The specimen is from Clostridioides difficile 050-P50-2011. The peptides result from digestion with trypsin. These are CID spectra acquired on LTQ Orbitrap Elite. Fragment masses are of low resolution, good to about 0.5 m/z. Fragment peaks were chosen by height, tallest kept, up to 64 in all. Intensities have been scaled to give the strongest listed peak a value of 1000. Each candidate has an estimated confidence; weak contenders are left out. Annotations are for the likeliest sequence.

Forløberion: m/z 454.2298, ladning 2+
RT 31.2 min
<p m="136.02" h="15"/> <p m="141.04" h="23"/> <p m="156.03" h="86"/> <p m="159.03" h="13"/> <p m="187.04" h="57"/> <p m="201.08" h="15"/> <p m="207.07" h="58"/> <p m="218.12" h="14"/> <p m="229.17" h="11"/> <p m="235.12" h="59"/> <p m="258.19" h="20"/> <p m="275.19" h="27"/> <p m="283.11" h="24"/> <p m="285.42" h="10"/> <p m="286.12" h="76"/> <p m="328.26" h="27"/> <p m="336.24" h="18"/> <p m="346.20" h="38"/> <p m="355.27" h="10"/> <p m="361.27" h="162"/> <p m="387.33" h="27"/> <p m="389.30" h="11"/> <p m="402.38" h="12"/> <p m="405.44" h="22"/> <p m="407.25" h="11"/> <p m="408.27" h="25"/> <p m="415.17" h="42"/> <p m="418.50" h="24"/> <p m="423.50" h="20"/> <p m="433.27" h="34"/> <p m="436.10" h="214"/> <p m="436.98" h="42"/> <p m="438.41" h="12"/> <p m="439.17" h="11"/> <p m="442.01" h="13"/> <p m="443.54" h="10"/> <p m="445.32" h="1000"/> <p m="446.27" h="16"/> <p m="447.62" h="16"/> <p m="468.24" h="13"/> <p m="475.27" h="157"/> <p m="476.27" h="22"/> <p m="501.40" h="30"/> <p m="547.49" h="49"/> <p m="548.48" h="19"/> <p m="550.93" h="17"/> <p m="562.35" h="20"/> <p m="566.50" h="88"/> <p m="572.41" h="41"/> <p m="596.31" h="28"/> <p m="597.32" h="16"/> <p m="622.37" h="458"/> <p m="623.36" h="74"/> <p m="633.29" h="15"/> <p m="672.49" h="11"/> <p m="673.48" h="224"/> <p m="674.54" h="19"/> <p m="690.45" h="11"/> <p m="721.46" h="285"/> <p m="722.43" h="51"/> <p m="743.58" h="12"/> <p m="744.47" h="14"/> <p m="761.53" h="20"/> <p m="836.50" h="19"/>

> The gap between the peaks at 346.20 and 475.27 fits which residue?
A difference of 129.07 is observed; it matches glutamate (E), residue mass 129.04.

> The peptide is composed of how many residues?
The peptide has 9 residues.

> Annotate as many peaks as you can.
275.19 -> y3, 346.20 -> y4, 475.27 -> y5, 622.37 -> y6, 721.46 -> y7, 361.27 -> y7 2+, 187.04 -> b2, 286.12 -> b3, 433.27 -> b4, 562.35 -> b5, 328.26 -> y4-H2O, 415.17 -> b4-H2O, 445.32 -> parent-H2O 2+, 476.27 -> y5 isotope, 623.36 -> y6 isotope, 722.43 -> y7 isotope

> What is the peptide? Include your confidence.
ADVFEAGAK (prob. 99%)

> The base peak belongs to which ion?
At m/z 445.32: parent-H2O 2+, corresponding to the whole peptide after loss of water.

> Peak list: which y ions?
y3, y4, y5, y6 and y7.

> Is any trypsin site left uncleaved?
No, none.